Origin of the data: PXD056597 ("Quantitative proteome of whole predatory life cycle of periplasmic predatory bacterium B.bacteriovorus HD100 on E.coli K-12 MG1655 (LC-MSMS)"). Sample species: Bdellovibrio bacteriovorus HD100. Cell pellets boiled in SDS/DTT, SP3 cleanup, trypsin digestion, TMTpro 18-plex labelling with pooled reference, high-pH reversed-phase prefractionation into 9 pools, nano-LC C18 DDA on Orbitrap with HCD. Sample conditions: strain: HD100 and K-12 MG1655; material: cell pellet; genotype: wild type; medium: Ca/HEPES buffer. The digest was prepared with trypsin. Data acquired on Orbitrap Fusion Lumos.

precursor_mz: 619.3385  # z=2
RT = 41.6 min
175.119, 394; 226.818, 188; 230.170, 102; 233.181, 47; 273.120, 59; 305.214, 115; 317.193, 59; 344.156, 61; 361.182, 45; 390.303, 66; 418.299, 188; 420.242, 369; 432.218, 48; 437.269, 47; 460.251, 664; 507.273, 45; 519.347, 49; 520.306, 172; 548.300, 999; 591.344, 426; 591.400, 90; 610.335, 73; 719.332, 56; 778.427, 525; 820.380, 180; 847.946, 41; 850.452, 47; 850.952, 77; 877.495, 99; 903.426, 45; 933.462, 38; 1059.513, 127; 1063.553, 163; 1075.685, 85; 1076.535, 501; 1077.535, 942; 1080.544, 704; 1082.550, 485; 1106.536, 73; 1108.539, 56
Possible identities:
1. [TMTpro]-LTGSDVADR [confident]
Modifications: a TMTpro tag on the N-terminus
Formula: C45[13C]7H89N13[15N]2O19
Monoisotopic mass: 1236.6635 Da
Bonds covered: 5 of 8
Source protein: D-ribose periplasmic binding protein (rbsB, Q6MLD7)
Residues: 498-506
Annotated peaks:
175.12	y1
273.12	y2-NH3
305.21	intact tag
344.16	y3-NH3
361.18	y3
390.30	a1
418.30	b1
460.25	y4
519.35	b2
610.34	p-H2O^2
719.33	y7
778.43	b5
820.38	y8
877.50	b6
1063.55	b8